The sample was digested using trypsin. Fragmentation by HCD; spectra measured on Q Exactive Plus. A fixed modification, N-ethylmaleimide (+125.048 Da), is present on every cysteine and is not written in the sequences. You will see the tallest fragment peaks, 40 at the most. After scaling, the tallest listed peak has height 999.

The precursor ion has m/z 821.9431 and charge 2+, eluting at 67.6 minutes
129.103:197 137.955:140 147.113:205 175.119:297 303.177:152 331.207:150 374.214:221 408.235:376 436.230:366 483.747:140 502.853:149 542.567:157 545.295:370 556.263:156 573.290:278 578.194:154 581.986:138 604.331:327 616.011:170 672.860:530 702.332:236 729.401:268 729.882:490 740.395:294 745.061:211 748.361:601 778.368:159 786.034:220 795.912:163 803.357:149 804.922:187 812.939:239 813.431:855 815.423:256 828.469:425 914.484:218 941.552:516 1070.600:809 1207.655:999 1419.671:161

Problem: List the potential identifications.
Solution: ALNHHEIVQNIAQR
Assignment confidence: very strong, 99%
Other contenders: none

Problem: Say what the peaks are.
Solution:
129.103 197 unassigned
137.955 140 unassigned
147.113 205 unassigned
175.119 297 y1
303.177 152 y2
331.207 150 unassigned
374.214 221 y3
408.235 376 a4
436.230 366 b4
483.747 140 unassigned
502.853 149 unassigned
542.567 157 unassigned
545.295 370 a5
556.263 156 b5-17
573.290 278 b5
578.194 154 unassigned
581.986 138 unassigned
604.331 327 y10^2
616.011 170 unassigned
672.860 530 y11^2
702.332 236 b6
729.401 268 y6
729.882 490 y12^2
740.395 294 unassigned
745.061 211 unassigned
748.361 601 unassigned
778.368 159 unassigned
786.034 220 unassigned
795.912 163 unassigned
803.357 149 unassigned
804.922 187 unassigned
812.939 239 parent-18^2
813.431 855 parent-17^2
815.423 256 b7
828.469 425 y7
914.484 218 b8
941.552 516 y8
1070.600 809 y9
1207.655 999 y10
1419.671 161 unassigned

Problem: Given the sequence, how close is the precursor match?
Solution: Theoretical m/z = 821.9422, thus error = +1.0 ppm.

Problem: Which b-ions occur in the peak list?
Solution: b4, b5, b6, b7 and b8.

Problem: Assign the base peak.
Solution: You are looking at y10 at m/z 1207.655, which corresponds to the last 10 residues (HEIVQNIAQR), charge 1+.